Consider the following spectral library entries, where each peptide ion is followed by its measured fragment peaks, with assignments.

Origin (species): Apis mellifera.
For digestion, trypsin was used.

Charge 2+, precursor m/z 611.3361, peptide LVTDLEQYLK
72.085, 26%
86.096, 100% imm(L/I)
101.071, 20% imm(Q)
102.054, 7% imm(E)
115.048, 18%
129.064, 10%
143.123, 8%
147.112, 20% y1+
157.093, 13%
171.077, 29%
183.151, 17%
185.163, 53% a2+
186.095, 11%
201.123, 19%
211.182, 11%
213.155, 20% b2+
215.156, 12%
225.157, 13%
229.092, 11%
240.097, 11%
242.149, 12%
244.129, 7%
250.129, 14%
257.102, 11%
294.189, 8%
311.129, 11%
314.131, 9%
322.177, 20%
325.163, 18%
330.164, 11% internal TDL
331.172, 12%
358.160, 10% internal DLE
365.139, 8%
371.168, 11%
382.202, 7%
408.708, 11%
423.261, 11% y3+
451.182, 11%
486.231, 19%
505.271, 12% y8++
529.130, 10%
534.295, 7% y4-NH3+
545.333, 13%
551.317, 14% y4+
570.240, 9%
572.308, 8%
581.244, 11%
603.288, 8%
620.279, 11%
630.356, 7%
640.743, 9%
645.830, 14%
652.283, 13%
716.438, 11%
750.325, 8%
787.394, 18%
821.357, 14%
880.367, 9%
893.416, 9%
908.463, 11% y7+
933.445, 11%
1009.504, 18% y8+
1010.523, 8% y8+ M+1
1176.601, 11%
Assignment confidence: very high, 99%

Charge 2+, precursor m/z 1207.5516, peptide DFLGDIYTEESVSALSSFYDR
86.098, 74% imm(L/I)
120.083, 60% imm(F)
130.086, 67%
142.971, 49%
175.120, 31% y1+
235.103, 74% a2+
260.096, 74%
263.102, 30% b2+
286.138, 49% internal LGD
331.171, 13%
343.146, 33%
371.211, 47%
373.173, 23%
381.154, 30%
389.128, 37%
432.221, 60%
531.224, 67%
548.211, 100% b5+
601.268, 31%
610.225, 24%
613.296, 14%
623.297, 74%
643.291, 16% b6-H2O+
648.549, 17%
651.201, 47%
661.303, 51% b6+
687.298, 27% y5+
691.323, 16%
724.250, 50%
774.342, 47% y6+
826.429, 44%
847.393, 23%
897.441, 39%
930.420, 56%
942.451, 40%
955.375, 14%
958.437, 26% y8+
985.500, 49%
990.420, 23%
1034.412, 47%
1045.489, 57% y9+
1102.490, 30%
1117.488, 56%
1144.594, 36% y10+
1164.134, 30%
1198.582, 19% precursor-H2O++
1216.537, 20%
1265.547, 20%
1351.613, 27% b12-H2O+
1489.694, 26% y13+
1490.711, 26% y13+ M+1
1590.698, 21% y14+
1596.441, 29%
1687.658, 47%
1753.729, 34% y15+
1754.885, 13%
1867.904, 54%
Assignment confidence: very high, 99%

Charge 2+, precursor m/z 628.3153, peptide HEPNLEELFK
70.066, 26% imm(P)
72.078, 21%
73.080, 14%
84.071, 40%
86.097, 57% imm(L/I)
110.072, 96% imm(H)
120.082, 51% imm(F)
124.075, 11%
129.100, 14% y1-H2O+
130.086, 21% y1-NH3+
147.107, 26% y1+
168.074, 11%
169.132, 18%
170.121, 18%
173.091, 14%
175.117, 29%
194.093, 12%
197.081, 32%
212.104, 21% internal PN
213.086, 11%
221.104, 11%
230.129, 16%
231.128, 16%
232.140, 20%
239.113, 50% a2+
243.130, 18% internal LE
244.118, 13%
249.098, 52% b2-H2O+
250.075, 15%
267.106, 100% b2+
268.119, 12%
275.203, 12%
288.207, 11%
294.181, 36% y2+
317.770, 13%
335.157, 12%
369.226, 14%
391.201, 20%
409.155, 15%
418.208, 19%
437.204, 11%
446.266, 18%
477.237, 17%
502.252, 16%
536.303, 11% y4+
565.267, 14%
570.263, 12%
583.259, 14% internal PNLEE
591.285, 25% b5+
610.780, 17%
619.346, 18%
677.925, 11%
683.299, 15%
686.356, 13%
696.334, 22%
752.338, 12%
809.338, 15%
815.415, 14%
834.851, 19%
836.319, 12%
898.388, 12%
989.536, 51% y8+
990.520, 22%
1084.508, 16%
Assignment confidence: very high, 99%

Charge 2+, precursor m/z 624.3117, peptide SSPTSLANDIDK
70.068, 100% imm(P)
72.081, 12%
74.063, 20%
84.054, 36%
85.051, 9%
86.097, 13% imm(L/I)
102.057, 21%
115.085, 11%
126.063, 26%
129.098, 15% y1-H2O+
130.087, 15% y1-NH3+
141.106, 17%
147.086, 58%
148.116, 14%
157.084, 23%
160.080, 16%
171.111, 39%
173.129, 27%
175.072, 9% b2+
181.090, 41%
199.115, 23%
212.138, 13%
220.087, 18%
254.110, 53% b3-H2O+
255.151, 23%
260.206, 13%
268.120, 10%
269.154, 54%
272.175, 36%
284.106, 47%
286.129, 31%
310.192, 15%
327.170, 15%
342.201, 13%
365.211, 25%
369.187, 17%
375.218, 35% y3+
402.694, 10%
406.174, 22%
420.213, 13%
437.220, 17%
451.223, 18%
498.273, 10%
499.276, 11%
537.284, 42% y10++
551.214, 13%
594.310, 10%
596.316, 19%
597.287, 21%
609.291, 24%
655.364, 24%
675.309, 61% y6+
773.345, 10%
788.405, 27% y7+
795.427, 24%
843.470, 16%
843.943, 15%
875.444, 76% y8+
881.394, 12%
883.325, 14%
976.494, 15% y9+
977.513, 15% y9+ M+1
986.490, 12% b10+
1073.540, 25% y10+
Assignment confidence: very high, 99%

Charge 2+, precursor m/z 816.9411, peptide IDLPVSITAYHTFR
70.065, 11% imm(P)
86.096, 100% imm(L/I)
101.065, 7%
127.052, 8%
131.093, 8%
152.106, 22%
157.110, 15% y1-H2O+
167.120, 21%
169.132, 32%
183.150, 9% internal LP-CO
200.112, 22%
211.141, 16% internal LP
221.122, 8%
227.144, 24%
229.123, 20% b2+
245.128, 13%
266.159, 18%
268.169, 8%
272.180, 7%
282.188, 8%
296.183, 8%
309.158, 8%
316.129, 16%
342.195, 20% b3+
343.690, 12%
349.163, 14%
355.201, 11%
369.253, 24%
379.246, 10%
393.244, 16%
403.212, 9%
423.234, 21% y3+
440.172, 10%
448.265, 7%
448.750, 8%
496.270, 12% y8-NH3++
560.285, 23% y4+
566.200, 15%
575.348, 7%
646.337, 59% y11++
702.869, 16% y12++
723.365, 27% y5+
795.399, 9%
829.424, 10%
852.464, 10%
860.404, 10%
861.421, 15%
895.442, 38% y7+
896.428, 9%
897.018, 9%
925.422, 20%
941.506, 12%
1008.522, 15% y8+
1051.541, 10%
1085.097, 25%
1095.562, 85% y9+
1096.580, 13% y9+ M+1
1194.619, 16% y10+
1208.815, 8%
1213.579, 9%
1264.647, 8%
1273.628, 10% y11-H2O+
1291.698, 46% y11+
1292.679, 16%
Assignment confidence: very high, 99%

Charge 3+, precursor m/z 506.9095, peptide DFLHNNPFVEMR
70.065, 100% imm(P)
71.064, 6%
72.080, 15% imm(V)
84.043, 8% imm(E-H2O)
86.098, 7% imm(L/I)
87.055, 5% imm(N)
88.036, 4% a1+
104.057, 4%
110.071, 37% imm(H)
111.077, 5% imm(H) M+1
112.089, 11% imm(R-NH3)
115.086, 9%
120.081, 23% imm(F)
121.087, 4% imm(F) M+1
129.106, 3%
130.082, 4%
132.048, 3%
133.099, 6%
158.092, 20% y1-NH3+
166.061, 4%
174.069, 6%
175.118, 24% y1+
185.093, 4%
200.126, 4%
201.122, 7% internal VE-CO
217.139, 6%
218.123, 3%
219.152, 4%
223.137, 3%
227.111, 4%
229.118, 7% internal VE
234.102, 8%
235.106, 34% a2+
245.124, 5% internal PF
251.146, 11% internal LH
252.112, 6% internal HN
263.113, 6%
269.136, 5%
271.100, 4%
289.131, 13% y2-NH3+
306.159, 50% y2+
321.127, 3%
339.660, 3%
360.147, 4%
365.195, 3% internal LHN
366.147, 10% internal HNN
376.184, 4% b3+
400.167, 5%
417.186, 5% y3-H2O+
429.684, 5%
435.197, 17% y3+
436.181, 4%
485.245, 5% a4+
513.248, 5% b4+
534.270, 39% y4+
627.284, 7% b5+
681.342, 17% y5+
682.335, 6% y5+ M+1
696.299, 5%
724.308, 8% b6-NH3+
741.328, 30% b6+
742.311, 5%
778.396, 5% y6+
1006.480, 4% y8+
Assignment confidence: very high, 99%